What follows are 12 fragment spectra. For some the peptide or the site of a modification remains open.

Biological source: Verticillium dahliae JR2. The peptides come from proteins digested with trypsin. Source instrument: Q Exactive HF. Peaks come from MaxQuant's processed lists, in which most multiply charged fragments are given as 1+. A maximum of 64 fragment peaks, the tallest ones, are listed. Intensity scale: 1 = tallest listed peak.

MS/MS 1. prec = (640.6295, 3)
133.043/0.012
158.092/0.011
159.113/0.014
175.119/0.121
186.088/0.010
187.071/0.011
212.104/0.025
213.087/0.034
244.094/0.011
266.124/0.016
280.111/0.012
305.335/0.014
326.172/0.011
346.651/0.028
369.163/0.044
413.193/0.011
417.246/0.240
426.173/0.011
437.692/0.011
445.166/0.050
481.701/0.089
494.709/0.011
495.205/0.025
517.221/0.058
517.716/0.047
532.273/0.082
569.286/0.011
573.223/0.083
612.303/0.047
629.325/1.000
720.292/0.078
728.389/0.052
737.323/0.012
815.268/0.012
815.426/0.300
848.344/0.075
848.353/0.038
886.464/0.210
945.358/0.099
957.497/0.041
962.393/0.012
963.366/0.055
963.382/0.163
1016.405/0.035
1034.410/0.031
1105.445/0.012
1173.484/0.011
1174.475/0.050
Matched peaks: 175.119 [y1] | 417.246 [y3] | 532.273 [y4] | 629.325 [y5] | 728.389 [y6] | 815.426 [y7] | 886.464 [y8] | 957.497 [y9] | 445.166 [b3] | 573.223 [b4] | 720.292 [b5] | 848.353 [b6] | 963.382 [b7] | 1034.410 [b8] | 517.716 [b8++] | 1105.445 [b9] | 158.092 [y1-NH3] | 612.303 [y5-NH3] | 945.358 [b7-H2O] | 1016.405 [b8-H2O] | 1174.475 [b10-H2O] | 133.043 [a1] | 280.111 [a2] | 187.071 [internal N[Deamidated]A] | 213.087 [internal PD] | 244.094 [internal QN[Deamidated]] | 266.124 [internal HQ] | 326.172 [internal PDL] | 413.193 [internal FHQ]
Possible sequences:
1) C[Carbamidomethyl]FHQFQN[Deamidated]AASVPDLER | medium, 80%
2) C[Carbamidomethyl]FHQFQNAASVPDLER as its M+1 isotope | very low, 15%
Deamidation and a 13C precursor both add about 1 Da.
Precursor neutral mass: 1918.867 Da

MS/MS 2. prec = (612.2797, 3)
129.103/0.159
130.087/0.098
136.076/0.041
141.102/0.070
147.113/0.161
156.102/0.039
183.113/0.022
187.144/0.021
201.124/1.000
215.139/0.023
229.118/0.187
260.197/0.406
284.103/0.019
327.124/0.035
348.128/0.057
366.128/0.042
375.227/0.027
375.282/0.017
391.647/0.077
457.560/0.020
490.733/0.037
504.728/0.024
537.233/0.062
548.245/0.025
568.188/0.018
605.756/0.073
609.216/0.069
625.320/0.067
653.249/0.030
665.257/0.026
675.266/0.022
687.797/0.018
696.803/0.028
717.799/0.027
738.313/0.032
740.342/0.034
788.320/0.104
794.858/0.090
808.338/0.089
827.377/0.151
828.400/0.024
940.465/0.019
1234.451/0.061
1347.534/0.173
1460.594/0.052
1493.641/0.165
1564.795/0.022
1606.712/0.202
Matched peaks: 147.113 [y1] | 260.197 [y2] | 375.227 [y3] | 625.320 [y5] | 740.342 [y6] | 827.377 [y7] | 940.465 [y8] | 696.803 [y12++] | 1493.641 [y13] | 1606.712 [y14] | 229.118 [b2] | 653.249 [b6] | 1460.594 [b13] | 129.103 [y1-H2O] | 130.087 [y1-NH3] | 687.797 [y12-H2O++] | 738.313 [y13-H2O++] | 794.858 [y14-H2O++] | 201.124 [a2] | 187.144 [internal LT-CO] | 215.139 [internal LT] | 366.128 [internal DSY] | 136.076 [Y immonium]
Possible sequences:
1) DILTGDELISDSYDLK with a calcium ion in place of two protons (+37.947 Da) (unlocalised) | fairly high, 90%
Precursor neutral mass: 1833.817 Da

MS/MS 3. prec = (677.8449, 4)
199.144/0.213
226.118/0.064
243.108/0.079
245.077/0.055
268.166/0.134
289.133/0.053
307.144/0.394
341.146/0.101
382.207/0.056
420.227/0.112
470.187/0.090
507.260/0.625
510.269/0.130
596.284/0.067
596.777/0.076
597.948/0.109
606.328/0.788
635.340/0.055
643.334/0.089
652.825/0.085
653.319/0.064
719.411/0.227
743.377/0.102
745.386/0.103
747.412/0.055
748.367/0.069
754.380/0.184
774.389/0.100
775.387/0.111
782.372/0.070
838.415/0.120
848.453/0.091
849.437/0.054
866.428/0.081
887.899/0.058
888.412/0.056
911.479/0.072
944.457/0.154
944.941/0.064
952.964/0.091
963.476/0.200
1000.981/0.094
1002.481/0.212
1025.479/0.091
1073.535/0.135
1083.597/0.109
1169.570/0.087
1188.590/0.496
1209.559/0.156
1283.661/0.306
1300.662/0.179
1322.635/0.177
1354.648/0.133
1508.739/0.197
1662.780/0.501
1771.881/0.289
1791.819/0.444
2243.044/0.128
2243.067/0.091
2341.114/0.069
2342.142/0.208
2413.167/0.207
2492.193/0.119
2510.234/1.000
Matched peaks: 307.144 [y2] | 420.227 [y3] | 507.260 [y4] | 606.328 [y5] | 719.411 [y6] | 848.453 [y7] | 963.476 [y8] | 1188.590 [y10] | 743.377 [y13++] | 944.457 [y16++] | 1000.981 [y17++] | 2243.067 [y19] | 748.367 [y19+++] | 2342.142 [y20] | 2413.167 [y21] | 2510.234 [y22] | 199.144 [b2] | 289.133 [y2-H2O] | 1073.535 [y9-H2O] | 1283.661 [y11-H2O] | 2492.193 [y22-H2O] | 226.118 [internal PQ] | 243.108 [internal NQ] | 245.077 [internal DE] | 268.166 [internal VPA] | 341.146 [internal PQD] | 382.207 [internal PAVN] | 470.187 [internal PQDE] | 510.269 [internal PAVNQ]
Possible sequences:
1) VVPAVNQIENHPSLPQDEIVSLC[Carbamidomethyl]K, carrying a sodium ion in place of a proton (+21.982 Da) at an undetermined site | fairly high, 90%
Precursor neutral mass: 2707.350 Da

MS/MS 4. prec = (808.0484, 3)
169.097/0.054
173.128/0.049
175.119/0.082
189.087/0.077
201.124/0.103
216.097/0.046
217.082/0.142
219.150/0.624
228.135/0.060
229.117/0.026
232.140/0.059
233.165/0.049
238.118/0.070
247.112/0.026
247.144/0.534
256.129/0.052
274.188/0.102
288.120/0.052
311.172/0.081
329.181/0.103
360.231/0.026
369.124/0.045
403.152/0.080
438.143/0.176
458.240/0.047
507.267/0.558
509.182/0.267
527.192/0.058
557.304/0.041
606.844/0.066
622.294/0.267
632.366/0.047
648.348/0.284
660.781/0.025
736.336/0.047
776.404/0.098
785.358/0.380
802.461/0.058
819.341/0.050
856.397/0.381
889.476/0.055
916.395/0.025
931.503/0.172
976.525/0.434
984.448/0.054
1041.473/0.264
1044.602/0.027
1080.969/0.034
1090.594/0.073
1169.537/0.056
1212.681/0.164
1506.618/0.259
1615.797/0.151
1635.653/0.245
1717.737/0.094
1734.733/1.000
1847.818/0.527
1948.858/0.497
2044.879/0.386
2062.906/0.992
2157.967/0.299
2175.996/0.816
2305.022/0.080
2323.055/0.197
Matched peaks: 175.119 [y1] | 232.140 [y2] | 507.267 [y4] | 622.294 [y5] | 785.358 [y6] | 856.397 [y7] | 984.448 [y8] | 1041.473 [y9] | 1169.537 [y10] | 660.781 [y11++] | 1506.618 [y13] | 1635.653 [y14] | 1734.733 [y15] | 1847.818 [y16] | 1948.858 [y17] | 2175.996 [y19] | 2323.055 [y20] | 247.144 [b2] | 360.231 [b3] | 2044.879 [y18-H2O] | 2157.967 [y19-H2O] | 2305.022 [y20-H2O] | 557.304 [b5-H2O] | 219.150 [a2] | 201.124 [internal VE-CO] | 216.097 [internal NT] | 228.135 [internal LN] | 229.117 [internal VE] | 311.172 [internal LNT-H2O] | 329.181 [internal LNT]
Possible sequences:
1) VFLNTIVEGEEQGQAYDFQGR + a sodium ion in place of a proton (+21.982 Da) (site open) | fairly high, 90%
Precursor neutral mass: 2421.123 Da

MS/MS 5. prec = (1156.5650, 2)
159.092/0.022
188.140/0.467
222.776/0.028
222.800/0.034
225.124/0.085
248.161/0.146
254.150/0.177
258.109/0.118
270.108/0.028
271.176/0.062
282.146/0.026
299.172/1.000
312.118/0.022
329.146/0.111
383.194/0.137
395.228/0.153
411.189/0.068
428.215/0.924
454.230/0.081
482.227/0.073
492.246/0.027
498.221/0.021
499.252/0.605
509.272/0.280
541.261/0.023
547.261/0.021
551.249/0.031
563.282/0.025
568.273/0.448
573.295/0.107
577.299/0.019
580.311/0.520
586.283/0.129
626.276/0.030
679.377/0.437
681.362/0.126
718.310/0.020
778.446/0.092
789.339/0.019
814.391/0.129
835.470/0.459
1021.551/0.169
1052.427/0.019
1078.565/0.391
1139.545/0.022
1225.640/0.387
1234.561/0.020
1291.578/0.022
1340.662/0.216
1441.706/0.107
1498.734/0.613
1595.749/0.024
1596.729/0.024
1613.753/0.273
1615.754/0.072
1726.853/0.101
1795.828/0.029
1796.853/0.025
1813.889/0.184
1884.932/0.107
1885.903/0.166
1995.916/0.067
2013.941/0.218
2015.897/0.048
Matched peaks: 248.161 [y2] | 395.228 [y3] | 509.272 [y4] | 580.311 [y5] | 679.377 [y6] | 778.446 [y7] | 835.470 [y8] | 1021.551 [y9] | 1078.565 [y10] | 1225.640 [y11] | 1340.662 [y12] | 1441.706 [y13] | 1498.734 [y14] | 1613.753 [y15] | 1726.853 [y16] | 1813.889 [y17] | 1884.932 [y18] | 2013.941 [y19] | 299.172 [b2] | 428.215 [b3] | 499.252 [b4] | 586.283 [b5] | 814.391 [b7] | 1234.561 [b11] | 1291.578 [b12] | 492.246 [y4-NH3] | 563.282 [y5-NH3] | 1595.749 [y15-H2O] | 1596.729 [y15-NH3] | 1796.853 [y17-NH3] | 282.146 [b2-NH3] | 411.189 [b3-NH3] | 482.227 [b4-NH3] | 568.273 [b5-H2O] | 681.362 [b6-H2O] | 1615.754 [b15-H2O] | 271.176 [a2] | 258.109 [internal QE] | 329.146 [internal QEA] | 159.092 [W immonium]
Possible sequences:
1) [Carbamidomethyl]-LQEASLDGTDFGWGVVANFTK | low, 55%
Precursor neutral mass: 2311.115 Da

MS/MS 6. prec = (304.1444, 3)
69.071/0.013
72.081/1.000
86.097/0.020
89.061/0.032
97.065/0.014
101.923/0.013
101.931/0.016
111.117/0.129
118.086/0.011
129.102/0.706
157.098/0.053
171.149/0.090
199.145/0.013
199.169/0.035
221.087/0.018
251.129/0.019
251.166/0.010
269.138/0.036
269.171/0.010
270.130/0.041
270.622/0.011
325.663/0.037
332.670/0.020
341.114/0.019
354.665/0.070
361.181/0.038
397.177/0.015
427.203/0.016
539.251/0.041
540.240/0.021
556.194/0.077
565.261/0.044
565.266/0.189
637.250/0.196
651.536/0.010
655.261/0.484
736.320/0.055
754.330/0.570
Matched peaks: 118.086 [y1] | 556.194 [y5] | 655.261 [y6] | 754.330 [y7] | 157.098 [b2] | 637.250 [y6-H2O] | 736.320 [y7-H2O] | 129.102 [a2] | 171.149 [internal VV-CO] | 199.145 [internal VV] | 72.081 [V immonium] | 86.097 [L/I immonium]
Possible sequences:
1) GVVVDGLDV + a calcium ion in place of two protons (+37.947 Da) (site open) | medium, 75%
Precursor neutral mass: 909.411 Da

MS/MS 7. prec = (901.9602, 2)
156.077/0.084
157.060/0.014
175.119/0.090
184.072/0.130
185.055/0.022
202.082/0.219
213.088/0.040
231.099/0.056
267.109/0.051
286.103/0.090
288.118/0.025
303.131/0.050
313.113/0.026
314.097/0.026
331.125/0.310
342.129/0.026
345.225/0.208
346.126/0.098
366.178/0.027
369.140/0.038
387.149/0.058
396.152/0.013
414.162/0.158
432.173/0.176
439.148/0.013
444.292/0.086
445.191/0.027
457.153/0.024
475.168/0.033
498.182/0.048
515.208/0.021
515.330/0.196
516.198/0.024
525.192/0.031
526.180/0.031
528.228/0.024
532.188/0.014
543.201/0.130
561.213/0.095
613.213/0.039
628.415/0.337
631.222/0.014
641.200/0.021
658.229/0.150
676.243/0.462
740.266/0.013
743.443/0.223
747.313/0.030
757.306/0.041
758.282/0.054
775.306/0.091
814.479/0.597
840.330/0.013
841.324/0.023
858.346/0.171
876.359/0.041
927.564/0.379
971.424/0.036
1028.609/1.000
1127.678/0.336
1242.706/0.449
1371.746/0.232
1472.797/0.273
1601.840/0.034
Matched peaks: 175.119 [y1] | 345.225 [y3] | 444.292 [y4] | 515.330 [y5] | 628.415 [y6] | 743.443 [y7] | 814.479 [y8] | 927.564 [y9] | 1028.609 [y10] | 1127.678 [y11] | 1242.706 [y12] | 1371.746 [y13] | 1472.797 [y14] | 1601.840 [y15] | 202.082 [b2] | 331.125 [b3] | 432.173 [b4] | 561.213 [b5] | 676.243 [b6] | 775.306 [b7] | 876.359 [b8] | 184.072 [b2-H2O] | 313.113 [b3-H2O] | 414.162 [b4-H2O] | 543.201 [b5-H2O] | 658.229 [b6-H2O] | 757.306 [b7-H2O] | 858.346 [b8-H2O] | 971.424 [b9-H2O] | 303.131 [a3] | 747.313 [a7] | 213.088 [internal ET-H2O] | 231.099 [internal ET] | 288.118 [internal GET] | 346.126 [internal TED] | 445.191 [internal TEDV] | 475.168 [internal ETED]
Possible sequences:
1) [Carbamidomethyl]-SGETEDVTIADIAVGLR | medium, 70%
Precursor neutral mass: 1801.906 Da

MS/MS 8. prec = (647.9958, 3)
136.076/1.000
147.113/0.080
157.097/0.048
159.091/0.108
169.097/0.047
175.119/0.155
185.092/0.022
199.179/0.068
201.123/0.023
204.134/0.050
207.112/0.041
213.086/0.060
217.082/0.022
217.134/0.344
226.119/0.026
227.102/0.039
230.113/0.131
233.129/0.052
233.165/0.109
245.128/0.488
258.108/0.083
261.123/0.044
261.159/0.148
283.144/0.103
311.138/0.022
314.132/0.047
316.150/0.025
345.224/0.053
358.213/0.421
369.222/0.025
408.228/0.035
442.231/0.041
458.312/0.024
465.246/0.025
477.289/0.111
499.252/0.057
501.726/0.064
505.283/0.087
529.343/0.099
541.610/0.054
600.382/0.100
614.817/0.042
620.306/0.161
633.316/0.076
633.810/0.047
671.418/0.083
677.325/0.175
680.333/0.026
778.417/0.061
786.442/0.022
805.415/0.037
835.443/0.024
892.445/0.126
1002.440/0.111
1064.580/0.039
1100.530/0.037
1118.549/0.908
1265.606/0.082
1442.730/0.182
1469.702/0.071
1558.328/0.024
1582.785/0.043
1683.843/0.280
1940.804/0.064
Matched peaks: 147.113 [y1] | 261.159 [y2] | 408.228 [y3] | 620.306 [y5] | 805.415 [y6] | 892.445 [y7] | 1118.549 [y9] | 1265.606 [y10] | 633.316 [y10++] | 541.610 [y13+++] | 157.097 [b2] | 1100.530 [y9-H2O] | 314.132 [internal PES] | 358.213 [internal PFL] | 499.252 [internal PESK[Carbamidomethyl]] | 505.283 [internal PFLF] | 136.076 [Y immonium]
Possible sequences:
1) GVYPFLFPESK[Carbamidomethyl]PDFNK | low, 40%
2) GVYPFLFPESKPD[Carbamidomethyl]FNK | very low, 30%
Localization is not certain.
Precursor neutral mass: 1940.966 Da

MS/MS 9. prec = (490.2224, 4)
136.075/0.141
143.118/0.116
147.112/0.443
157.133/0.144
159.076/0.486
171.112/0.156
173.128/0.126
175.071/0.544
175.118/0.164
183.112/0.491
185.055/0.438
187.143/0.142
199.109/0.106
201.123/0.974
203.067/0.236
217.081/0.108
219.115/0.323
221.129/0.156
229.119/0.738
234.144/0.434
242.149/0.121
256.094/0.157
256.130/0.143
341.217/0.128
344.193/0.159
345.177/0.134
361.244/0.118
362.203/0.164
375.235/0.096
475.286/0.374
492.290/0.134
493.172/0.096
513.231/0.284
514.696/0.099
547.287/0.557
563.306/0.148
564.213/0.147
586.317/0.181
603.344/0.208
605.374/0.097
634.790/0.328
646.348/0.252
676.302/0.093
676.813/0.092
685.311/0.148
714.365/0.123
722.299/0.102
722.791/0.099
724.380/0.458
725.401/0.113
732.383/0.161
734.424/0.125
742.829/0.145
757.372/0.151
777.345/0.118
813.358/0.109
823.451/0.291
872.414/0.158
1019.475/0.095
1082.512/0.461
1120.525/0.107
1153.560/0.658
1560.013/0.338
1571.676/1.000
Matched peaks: 147.112 [y1] | 234.144 [y2] | 362.203 [y3] | 475.286 [y4] | 603.344 [y5] | 1082.512 [y10] | 634.790 [y12++] | 685.311 [y13++] | 742.829 [y14++] | 1571.676 [y15] | 229.119 [b2] | 344.193 [y3-H2O] | 345.177 [y3-NH3] | 586.317 [y5-NH3] | 777.345 [y15-H2O++] | 201.123 [a2] | 143.118 [internal AV-CO] | 159.076 [internal SA] | 171.112 [internal AV] | 175.071 [internal DS-CO] | 185.055 [internal DS-H2O] | 203.067 [internal DS] | 217.081 [internal DT] | 242.149 [internal QL]
Possible sequences:
1) IDSASDTDAAAAVEQLQSK with a calcium ion in place of two protons (+37.947 Da) (unlocalised) | fairly high, 90%
Precursor neutral mass: 1956.860 Da

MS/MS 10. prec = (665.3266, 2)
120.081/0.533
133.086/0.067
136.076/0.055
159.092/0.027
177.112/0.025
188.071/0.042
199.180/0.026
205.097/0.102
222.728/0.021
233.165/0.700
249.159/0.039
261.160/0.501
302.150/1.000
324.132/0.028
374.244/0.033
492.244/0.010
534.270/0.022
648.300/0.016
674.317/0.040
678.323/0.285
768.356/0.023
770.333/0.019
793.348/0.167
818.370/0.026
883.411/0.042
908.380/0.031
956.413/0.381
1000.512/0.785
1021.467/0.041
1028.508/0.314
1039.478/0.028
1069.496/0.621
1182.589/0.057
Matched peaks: 205.097 [y1] | 302.150 [y2] | 793.348 [y7] | 956.413 [y8] | 1069.496 [y9] | 1182.589 [y10] | 261.160 [b2] | 374.244 [b3] | 674.317 [b5] | 818.370 [b7] | 1028.508 [b9] | 233.165 [a2] | 1000.512 [a9] | 120.081 [F immonium] | 136.076 [Y immonium] | 159.092 [W immonium]
Possible sequences:
1) FLLYDGSPLPW with a sodium ion in place of a proton (+21.982 Da); the site is not settled | fairly high, 90%
Precursor neutral mass: 1328.639 Da

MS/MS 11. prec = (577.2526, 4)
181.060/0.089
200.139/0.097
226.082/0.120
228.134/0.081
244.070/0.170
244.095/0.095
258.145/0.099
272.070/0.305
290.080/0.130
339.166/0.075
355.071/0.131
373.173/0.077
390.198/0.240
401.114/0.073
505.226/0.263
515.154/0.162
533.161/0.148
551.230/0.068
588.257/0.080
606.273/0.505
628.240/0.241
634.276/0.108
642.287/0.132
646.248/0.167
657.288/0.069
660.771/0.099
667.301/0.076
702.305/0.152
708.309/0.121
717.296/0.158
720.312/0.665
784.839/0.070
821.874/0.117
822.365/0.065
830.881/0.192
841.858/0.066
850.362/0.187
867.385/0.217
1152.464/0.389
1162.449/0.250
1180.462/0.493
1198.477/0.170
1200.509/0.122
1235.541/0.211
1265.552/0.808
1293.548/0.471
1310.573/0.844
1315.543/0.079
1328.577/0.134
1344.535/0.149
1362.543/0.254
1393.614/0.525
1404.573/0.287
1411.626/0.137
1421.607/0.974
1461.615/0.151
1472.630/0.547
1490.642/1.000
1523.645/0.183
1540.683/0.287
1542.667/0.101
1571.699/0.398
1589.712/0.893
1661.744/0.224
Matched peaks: -
Possible sequences: no reliable match
Precursor neutral mass: 2304.981 Da

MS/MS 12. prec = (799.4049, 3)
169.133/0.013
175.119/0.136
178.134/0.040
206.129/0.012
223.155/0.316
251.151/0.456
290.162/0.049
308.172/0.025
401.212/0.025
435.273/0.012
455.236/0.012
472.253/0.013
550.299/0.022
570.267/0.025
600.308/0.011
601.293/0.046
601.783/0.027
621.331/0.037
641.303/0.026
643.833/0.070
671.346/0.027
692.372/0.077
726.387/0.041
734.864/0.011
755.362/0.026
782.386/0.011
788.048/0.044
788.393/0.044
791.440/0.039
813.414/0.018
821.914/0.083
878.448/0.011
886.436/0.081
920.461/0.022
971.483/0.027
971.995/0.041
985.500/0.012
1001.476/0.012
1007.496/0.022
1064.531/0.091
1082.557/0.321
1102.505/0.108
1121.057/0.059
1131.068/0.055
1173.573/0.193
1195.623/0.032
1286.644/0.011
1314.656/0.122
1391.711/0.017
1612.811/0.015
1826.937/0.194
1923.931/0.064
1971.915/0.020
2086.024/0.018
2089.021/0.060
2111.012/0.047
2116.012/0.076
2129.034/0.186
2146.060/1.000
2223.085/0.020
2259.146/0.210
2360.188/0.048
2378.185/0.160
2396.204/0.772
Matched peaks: -
Possible sequences: no reliable match
Precursor neutral mass: 2395.193 Da